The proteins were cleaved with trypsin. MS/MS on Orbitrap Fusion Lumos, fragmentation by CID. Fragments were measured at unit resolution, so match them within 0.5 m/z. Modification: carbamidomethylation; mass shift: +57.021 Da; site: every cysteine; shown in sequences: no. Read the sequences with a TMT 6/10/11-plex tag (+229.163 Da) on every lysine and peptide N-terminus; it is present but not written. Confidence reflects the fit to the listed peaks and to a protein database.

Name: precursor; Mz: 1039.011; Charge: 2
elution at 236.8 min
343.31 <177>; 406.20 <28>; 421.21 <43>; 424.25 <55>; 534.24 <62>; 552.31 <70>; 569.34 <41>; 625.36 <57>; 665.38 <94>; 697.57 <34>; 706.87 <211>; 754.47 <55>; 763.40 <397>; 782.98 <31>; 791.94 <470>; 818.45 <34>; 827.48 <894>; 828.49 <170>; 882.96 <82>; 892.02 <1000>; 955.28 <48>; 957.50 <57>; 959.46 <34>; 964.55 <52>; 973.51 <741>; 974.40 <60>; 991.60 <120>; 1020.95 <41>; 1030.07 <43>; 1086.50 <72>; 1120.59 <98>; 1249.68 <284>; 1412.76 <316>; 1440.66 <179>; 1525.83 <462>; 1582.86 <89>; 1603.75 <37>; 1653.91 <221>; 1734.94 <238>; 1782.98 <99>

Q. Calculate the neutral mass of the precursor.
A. Using (m/z − 1.00728) × 2, the mass is 2076.007 Da.

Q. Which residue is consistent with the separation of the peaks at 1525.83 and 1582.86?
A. Taking the difference yields 57.03, in agreement with glycine (G), residue mass 57.02.

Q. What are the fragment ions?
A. 343.31: b1 | 406.20: y3-H2O | 424.25: y3 | 534.24: y5-H2O | 552.31: y5 | 569.34: b3 | 665.38: y6 | 828.49: y7 or b6 | 957.50: y8 | 973.51: b7-H2O | 974.40: b7-H2O M+1 | 991.60: b7 | 1030.07: prec-H2O²⁺ | 1086.50: y9 | 1120.59: b8 | 1249.68: b9 or y10 | 1412.76: b10 | 1525.83: b11 | 1582.86: b12 | 1653.91: b13 | 1734.94: y15 | 1782.98: b14

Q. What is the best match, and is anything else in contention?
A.
* LPEGTTYEEYLGAEYL	high

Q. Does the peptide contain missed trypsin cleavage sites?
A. There are none.